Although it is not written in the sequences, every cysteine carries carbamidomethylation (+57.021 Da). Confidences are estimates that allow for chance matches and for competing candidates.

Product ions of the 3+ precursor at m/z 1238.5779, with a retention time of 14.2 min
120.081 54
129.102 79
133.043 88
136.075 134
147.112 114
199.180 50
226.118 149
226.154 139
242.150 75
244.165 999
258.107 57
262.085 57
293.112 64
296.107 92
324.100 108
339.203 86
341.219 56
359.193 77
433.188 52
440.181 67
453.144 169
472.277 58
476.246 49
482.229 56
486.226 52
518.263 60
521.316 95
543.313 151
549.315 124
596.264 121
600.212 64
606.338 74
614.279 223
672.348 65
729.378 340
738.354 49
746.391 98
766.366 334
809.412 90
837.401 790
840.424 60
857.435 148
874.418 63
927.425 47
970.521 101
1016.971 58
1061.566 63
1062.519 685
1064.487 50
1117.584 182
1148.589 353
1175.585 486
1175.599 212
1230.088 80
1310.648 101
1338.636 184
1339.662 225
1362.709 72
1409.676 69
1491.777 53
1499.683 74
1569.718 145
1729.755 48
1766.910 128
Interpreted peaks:
120.081: Imm-F
129.102: y1-H2O
133.043: Imm-C(cam)
136.075: Imm-Y
147.112: y1
226.118: internal PQ
226.154: y2-H2O
242.150: internal LQ
244.165: y2
258.107: internal GEA
262.085: internal CT
293.112: internal YE
296.107: internal YC-CO
324.100: internal YC
339.203: internal PQL
341.219: b3
359.193: y3
440.181: internal YEF
453.144: internal CYE
472.277: y4
518.263: internal EFIQ
521.316: a5
543.313: y5
549.315: b5
600.212: internal CYEF
606.338: b6
672.348: y6
729.378: y7
766.366: b7
809.412: a8
837.401: b8
857.435: y8
927.425: y16++
970.521: y9
1062.519: b10
1064.487: b19-NH3++
1117.584: y10
1175.599: b11
1409.676: y12
1569.718: y13
1729.755: b15-NH3
Proposed sequence: VLQAHGCAPQLYCTFNNGLCYEFIQGEALDPK
Conf.: 99%
Chemical formula: C164H245N43O50S3 | Theoretical neutral mass: 3712.7113 Da | Precursor error: +0.2 ppm | Cleavages seen: 20 of 31 | Neutral mass: 3712.712 Da

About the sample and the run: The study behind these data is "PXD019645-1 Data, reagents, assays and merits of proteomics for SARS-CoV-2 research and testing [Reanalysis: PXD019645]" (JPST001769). The proteins underwent trypsin digestion. Source instrument: Orbitrap Fusion Lumos.